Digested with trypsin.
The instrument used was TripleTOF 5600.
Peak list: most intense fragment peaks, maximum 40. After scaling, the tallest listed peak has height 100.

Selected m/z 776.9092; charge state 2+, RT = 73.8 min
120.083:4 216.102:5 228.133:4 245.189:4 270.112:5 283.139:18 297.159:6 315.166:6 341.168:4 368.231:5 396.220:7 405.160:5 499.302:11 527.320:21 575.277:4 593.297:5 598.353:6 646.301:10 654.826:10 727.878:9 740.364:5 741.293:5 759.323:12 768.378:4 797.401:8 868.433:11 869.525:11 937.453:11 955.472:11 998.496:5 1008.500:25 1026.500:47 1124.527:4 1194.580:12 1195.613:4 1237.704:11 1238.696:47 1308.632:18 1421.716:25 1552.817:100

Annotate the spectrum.
y2 = 245.189 | y5 = 527.320 | y6 = 598.353 | b6 = 593.297 | b7 = 740.364 | b8 = 797.401 | b9 = 868.433 | b10 = 955.472 | b11 = 1026.500 | b13 = 1194.580 | b14 = 1308.632 | b14++ = 654.826 | b15 = 1421.716 | b10-H2O = 937.453 | b11-H2O = 1008.500 | b14-NH3++ = 646.301 | parent = 1552.817 | internal-NI = 228.133 | internal-PAN = 283.139 | imm. F = 120.083

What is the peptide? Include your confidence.
  AIGVDHFGASAPANIL [99%]